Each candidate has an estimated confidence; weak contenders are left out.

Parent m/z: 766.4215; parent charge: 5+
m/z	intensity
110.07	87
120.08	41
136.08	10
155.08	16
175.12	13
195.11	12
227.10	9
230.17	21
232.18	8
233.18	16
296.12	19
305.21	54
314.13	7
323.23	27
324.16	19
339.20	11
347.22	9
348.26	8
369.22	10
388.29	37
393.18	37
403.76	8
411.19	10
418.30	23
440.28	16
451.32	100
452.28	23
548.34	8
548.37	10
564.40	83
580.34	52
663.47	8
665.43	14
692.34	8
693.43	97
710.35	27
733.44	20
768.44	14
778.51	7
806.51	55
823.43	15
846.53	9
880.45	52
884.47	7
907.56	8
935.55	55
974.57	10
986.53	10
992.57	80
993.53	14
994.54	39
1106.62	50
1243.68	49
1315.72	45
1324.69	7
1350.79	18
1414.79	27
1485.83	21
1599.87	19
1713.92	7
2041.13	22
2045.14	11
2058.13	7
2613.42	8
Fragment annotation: 451.32 y(1) | 564.40 y(2) | 663.47 y(3) | 710.35 b(4) | 823.43 b(5) | 880.45 b(6) | 1106.62 b(8) | 1243.68 b(9) | 1315.72 b(19) 2+ | 692.34 b(4)-H2O | 110.07 Imm-H | 120.08 Imm-F | 305.21 whole tag
Proposed peptide: [+304.2071]-SC[+57.0215]GTIGLIHAVANNQDK[+304.2071]LEFEDGSVLK[+304.2071]
ID confidence: probable, 90%
Molecular formula: C149[13C]21H278N38[15N]6O52S
Calculated monoisotopic mass: 3827.0709 Da
Backbone bonds with an ion: 9 of 26
From protein: Ubiquitin carboxyl-terminal hydrolase isozyme L1 (Uchl1, Q00981)
Position in protein: 89-115
Protein's organism: Rattus norvegicus
Order not fixed by the main ion series: S1-T4, A10-E19, F20-S24

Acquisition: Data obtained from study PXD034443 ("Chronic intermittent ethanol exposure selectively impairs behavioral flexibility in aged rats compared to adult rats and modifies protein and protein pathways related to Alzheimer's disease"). The sample was taken from Rattus norvegicus. Conditions of this sample: material: hippocampus; time: aged (70 weeks old at start); tmt mix: ethanol gavage and water gavage rats; fraction: 6. Cleaved with trypsin. Run on Q Exactive HF.